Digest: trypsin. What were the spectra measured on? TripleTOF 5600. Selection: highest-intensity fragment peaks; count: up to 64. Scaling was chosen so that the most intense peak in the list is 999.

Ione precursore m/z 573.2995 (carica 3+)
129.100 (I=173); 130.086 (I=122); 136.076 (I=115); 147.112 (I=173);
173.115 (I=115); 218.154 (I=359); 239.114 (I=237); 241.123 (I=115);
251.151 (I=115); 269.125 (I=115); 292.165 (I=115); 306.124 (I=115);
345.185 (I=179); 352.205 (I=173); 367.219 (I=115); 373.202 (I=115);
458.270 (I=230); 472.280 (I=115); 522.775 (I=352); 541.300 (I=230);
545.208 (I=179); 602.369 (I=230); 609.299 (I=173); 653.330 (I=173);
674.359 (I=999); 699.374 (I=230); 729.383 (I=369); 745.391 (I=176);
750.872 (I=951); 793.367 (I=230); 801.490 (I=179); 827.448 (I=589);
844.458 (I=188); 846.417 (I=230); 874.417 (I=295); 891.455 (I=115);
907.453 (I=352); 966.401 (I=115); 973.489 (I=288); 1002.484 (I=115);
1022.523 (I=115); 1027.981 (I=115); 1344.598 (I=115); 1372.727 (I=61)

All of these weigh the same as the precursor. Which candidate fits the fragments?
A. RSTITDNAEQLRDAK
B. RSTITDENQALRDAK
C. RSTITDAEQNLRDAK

The answer is C, RSTITDAEQNLRDAK. b and y ions matched to peaks: 7 for A, 7 for B and 13 for C.

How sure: 0.99
Marked peaks: y1-H2O at 129.10, y1-NH3 at 130.09, y1 at 147.11, b3 at 345.19, b7^2 at 373.20, b4 at 458.27, y9^2 at 522.78, b5-H2O at 541.30, y5 at 602.37, b6 at 674.36, y6-NH3 at 699.37, b7 at 745.39, b13^2 at 750.87, y7-NH3 at 827.45, y7 at 844.46, b8 at 874.42, y8 at 973.49, b9 at 1002.48